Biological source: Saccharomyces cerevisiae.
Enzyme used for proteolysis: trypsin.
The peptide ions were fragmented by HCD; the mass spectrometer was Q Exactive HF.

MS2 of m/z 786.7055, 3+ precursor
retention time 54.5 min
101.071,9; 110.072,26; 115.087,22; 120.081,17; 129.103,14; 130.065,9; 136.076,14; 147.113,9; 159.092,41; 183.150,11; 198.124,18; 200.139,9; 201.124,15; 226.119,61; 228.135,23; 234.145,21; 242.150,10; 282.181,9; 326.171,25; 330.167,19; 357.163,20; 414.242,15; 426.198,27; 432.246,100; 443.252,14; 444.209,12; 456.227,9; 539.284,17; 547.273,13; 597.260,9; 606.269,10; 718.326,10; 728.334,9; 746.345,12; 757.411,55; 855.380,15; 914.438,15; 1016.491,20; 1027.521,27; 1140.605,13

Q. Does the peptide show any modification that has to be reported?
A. None.

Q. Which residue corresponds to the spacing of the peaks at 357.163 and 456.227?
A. The difference is 99.064, which corresponds to valine (V), residue mass 99.068.

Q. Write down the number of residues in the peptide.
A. Residue count: 21.

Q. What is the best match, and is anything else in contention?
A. PQMVFDHWSTLGSDPLDPTSK - 99%

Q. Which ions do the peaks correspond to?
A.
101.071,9 [Imm-Q]; 110.072,26 [Imm-H]; 115.087,22 [?]; 120.081,17 [Imm-F]; 129.103,14 [y1-H2O]; 130.065,9 [?]; 136.076,14 [?]; 147.113,9 [y1]; 159.092,41 [?]; 183.150,11 [?]; 198.124,18 [a2]; 200.139,9 [?]; 201.124,15 [?]; 226.119,61 [b2]; 228.135,23 [?]; 234.145,21 [y2]; 242.150,10 [?]; 282.181,9 [?]; 326.171,25 [internal-DPL]; 330.167,19 [?]; 357.163,20 [b3]; 414.242,15 [?]; 426.198,27 [?]; 432.246,100 [y4]; 443.252,14 [?]; 444.209,12 [?]; 456.227,9 [b4]; 539.284,17 [?]; 547.273,13 [y5]; 597.260,9 [?]; 606.269,10 [b10-H2O²⁺]; 718.326,10 [b6]; 728.334,9 [?]; 746.345,12 [?]; 757.411,55 [y7]; 855.380,15 [b7]; 914.438,15 [?]; 1016.491,20 [y10]; 1027.521,27 [?]; 1140.605,13 [?]